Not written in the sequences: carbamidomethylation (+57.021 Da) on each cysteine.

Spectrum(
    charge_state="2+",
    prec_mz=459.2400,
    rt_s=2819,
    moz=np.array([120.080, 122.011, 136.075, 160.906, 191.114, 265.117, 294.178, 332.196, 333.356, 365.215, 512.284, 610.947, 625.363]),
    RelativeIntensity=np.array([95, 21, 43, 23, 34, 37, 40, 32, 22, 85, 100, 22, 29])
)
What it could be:
* EYLFAFK	95%
PTMs: none | Elemental formula: C47H64N8O11 | Calculated mass: 916.4695 Da | Bond coverage: 4 of 6 | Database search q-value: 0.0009 | Organism: Caenorhabditis elegans
Labelled peaks: immonium F at 120.080, immonium Y at 136.075, a2 at 265.117, y2 at 294.178, int(LFA) at 332.196, y3 at 365.215, y4 at 512.284, y5 at 625.363

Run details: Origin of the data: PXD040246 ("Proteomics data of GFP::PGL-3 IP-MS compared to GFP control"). Sample: Caenorhabditis elegans. Conditions of this sample: material: embryos; treatment: heat stress (26 °C); extract: GFP-Trap immunoprecipitation. Digestion enzyme: trypsin. MS/MS on Orbitrap Exploris 480, fragmentation by HCD.